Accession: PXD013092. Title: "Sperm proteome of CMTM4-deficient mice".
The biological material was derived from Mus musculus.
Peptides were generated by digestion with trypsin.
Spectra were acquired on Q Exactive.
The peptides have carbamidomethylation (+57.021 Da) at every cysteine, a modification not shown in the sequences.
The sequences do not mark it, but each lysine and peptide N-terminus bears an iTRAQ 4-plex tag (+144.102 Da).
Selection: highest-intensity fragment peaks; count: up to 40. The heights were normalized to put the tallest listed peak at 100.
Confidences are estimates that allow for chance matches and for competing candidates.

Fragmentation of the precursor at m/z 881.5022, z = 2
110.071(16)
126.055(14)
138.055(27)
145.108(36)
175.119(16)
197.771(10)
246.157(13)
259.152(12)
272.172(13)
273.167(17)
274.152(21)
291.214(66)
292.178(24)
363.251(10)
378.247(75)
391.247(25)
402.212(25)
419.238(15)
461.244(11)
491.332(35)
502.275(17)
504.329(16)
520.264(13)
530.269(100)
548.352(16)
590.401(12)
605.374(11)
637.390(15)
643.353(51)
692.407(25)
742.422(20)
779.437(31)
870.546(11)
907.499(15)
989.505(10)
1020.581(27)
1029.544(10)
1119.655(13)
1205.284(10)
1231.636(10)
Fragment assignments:
m/z 530.27: b3
m/z 378.25: y2
m/z 291.21: y1
m/z 643.35: b4
m/z 145.11: whole tag
m/z 491.33: y3
m/z 779.44: y7
m/z 1020.58: y9
m/z 402.21: b2
m/z 692.41: y6
m/z 274.15: b1
m/z 742.42: b5
m/z 502.28: a3
m/z 548.35: y4
m/z 907.50: y8
m/z 246.16: a1
m/z 1119.66: y10
m/z 605.37: y5
Best hit: EQQIVIQSSGGLSK
Est. probability: 99%
Competing matches: none
PTMs: only the fixed ones
Formula: C70[13C]6H132N20[15N]2O25
Monoisotopic mass: 1760.9876 Da
Mass error: +1.3 ppm
Share of listed intensity explained: 66%
Backbone bonds with an ion: 13 of 13
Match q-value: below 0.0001
From protein: Stress-70 protein, mitochondrial (Hspa9, P38647)
Residues: 542-555
Observed mass: 1760.990 Da
Stretches of unproven order: none